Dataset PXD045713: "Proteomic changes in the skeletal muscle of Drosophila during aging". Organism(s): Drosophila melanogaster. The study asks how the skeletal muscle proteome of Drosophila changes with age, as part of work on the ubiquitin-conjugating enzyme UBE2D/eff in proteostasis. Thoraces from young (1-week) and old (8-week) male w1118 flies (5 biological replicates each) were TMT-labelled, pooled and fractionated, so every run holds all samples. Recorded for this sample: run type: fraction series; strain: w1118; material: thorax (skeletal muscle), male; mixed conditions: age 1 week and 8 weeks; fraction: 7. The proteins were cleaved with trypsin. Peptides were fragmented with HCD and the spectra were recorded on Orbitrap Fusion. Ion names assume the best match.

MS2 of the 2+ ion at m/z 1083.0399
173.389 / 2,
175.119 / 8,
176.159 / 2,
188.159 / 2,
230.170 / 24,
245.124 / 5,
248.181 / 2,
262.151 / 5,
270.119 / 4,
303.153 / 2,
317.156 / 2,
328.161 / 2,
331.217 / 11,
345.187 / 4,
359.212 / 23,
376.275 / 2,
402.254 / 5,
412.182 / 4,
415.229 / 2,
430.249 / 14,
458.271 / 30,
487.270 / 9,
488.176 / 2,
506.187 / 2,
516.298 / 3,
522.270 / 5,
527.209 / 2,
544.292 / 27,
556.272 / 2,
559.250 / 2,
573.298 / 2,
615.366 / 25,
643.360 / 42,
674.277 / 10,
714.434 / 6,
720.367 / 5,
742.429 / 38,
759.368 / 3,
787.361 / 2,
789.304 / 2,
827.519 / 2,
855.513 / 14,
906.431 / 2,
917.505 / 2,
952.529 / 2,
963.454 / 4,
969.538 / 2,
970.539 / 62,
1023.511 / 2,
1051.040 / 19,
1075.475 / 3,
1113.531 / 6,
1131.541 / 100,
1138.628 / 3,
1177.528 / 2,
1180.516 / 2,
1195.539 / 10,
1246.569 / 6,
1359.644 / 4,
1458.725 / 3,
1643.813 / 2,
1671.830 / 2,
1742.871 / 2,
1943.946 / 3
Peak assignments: 175.119 y1+ +R; 262.151 y2+ +S; 522.270 y4+ +IM(ox); 1195.539 y11+; 359.212 b1+ +(tmt)-E; 430.249 b2+ +A; 487.270 b3+ +G; 544.292 b4+ +G; 643.360 b5+ +V; 742.429 b6+ +V; 855.513 b7+ +I; 970.539 b8+ +D; 1138.628 b10+ +PA; 1643.813 b15+; 245.124 y2-NH3+; 345.187 y3-CH4SO+; 458.271 y4-CH4SO+; 573.298 y5-CH4SO+; 720.367 y6-CH4SO+; 906.431 y8-CH4SO+; 963.454 y9-CH4SO+; 1131.541 y11-CH4SO+; 1177.528 y11-H2O+; 1246.569 y12-CH4SO+; 1359.644 y13-CH4SO+; 1458.725 y14-CH4SO+; 1671.830 y17-CH4SO+; 1742.871 y18-CH4SO+; 952.529 b8-H2O+; 331.217 a1+; 402.254 a2+; 516.298 a4+; 615.366 a5+; 714.434 a6+; 827.519 a7+; 1051.040 prec-CH4SO++; 412.182 internal PAGGE; 559.250 internal PAGGEF; 230.170 intact tag
Candidates:
1) (tmt)-EAGGVVIDPAGGEFDIM(ox)SR | 0.99
Calculated monoisotopic mass: 2164.0673 Da; Precursor error: -1.0 ppm; Share of listed intensity explained: 89%; Bonds covered: 12 of 18; Precursor neutral mass: 2164.065 Da